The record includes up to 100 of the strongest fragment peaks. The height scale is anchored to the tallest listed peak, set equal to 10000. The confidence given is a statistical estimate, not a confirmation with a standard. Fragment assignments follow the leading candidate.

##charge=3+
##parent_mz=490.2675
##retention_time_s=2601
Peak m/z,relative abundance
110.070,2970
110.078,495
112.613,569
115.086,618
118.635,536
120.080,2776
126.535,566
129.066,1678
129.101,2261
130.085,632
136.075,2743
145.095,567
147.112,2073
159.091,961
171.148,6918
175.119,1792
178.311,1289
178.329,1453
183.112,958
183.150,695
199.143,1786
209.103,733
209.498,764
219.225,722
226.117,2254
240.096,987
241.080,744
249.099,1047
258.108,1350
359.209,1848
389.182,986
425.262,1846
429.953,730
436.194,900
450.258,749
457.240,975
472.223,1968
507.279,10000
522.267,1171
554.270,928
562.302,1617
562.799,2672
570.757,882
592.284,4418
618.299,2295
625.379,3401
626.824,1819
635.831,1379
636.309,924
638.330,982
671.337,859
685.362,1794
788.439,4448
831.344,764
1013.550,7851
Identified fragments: y(1) +R (175.119); y(3) +LH (425.262); y(5) +SI (625.379); y(6) +Y (788.439); y(8) +PQ (1013.550); y(8)++ (507.279); y(10)++ +EQ (635.831); y(11)++ +V (685.362); b(2) +VV (199.143); y(9)-H2O++ (562.302); y(9)-NH3++ (562.799); y(10)-H2O++ (626.824); a(2) (171.148); internal-QP (226.117); internal-EQ-H2O (240.096); internal-EQ (258.108); internal-PQY (389.182); immonium H (110.070); immonium Y (136.075)
Assignment: VVEQPQYSILHR
Assignment confidence: confident
Modified residues: none; Molecular formula: C66H105N19O19; Calculated mass: 1467.7834 Da; Mass error: -1.9 ppm; Matched intensity: 58%; Bond coverage: 7 of 11

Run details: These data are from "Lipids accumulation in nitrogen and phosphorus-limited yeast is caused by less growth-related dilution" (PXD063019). Species in the dataset: Yarrowia lipolytica and Rhodotorula toruloides. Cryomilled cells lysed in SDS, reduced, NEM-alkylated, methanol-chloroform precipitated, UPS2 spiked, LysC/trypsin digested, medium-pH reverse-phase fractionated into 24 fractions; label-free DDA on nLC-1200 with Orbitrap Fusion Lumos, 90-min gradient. The sample: strain: IFO0880; material: cells; method: label-free data-dependent acquisition, Orbitrap Fusion Lumos. Digestion enzyme: trypsin. Fragmentation type: HCD.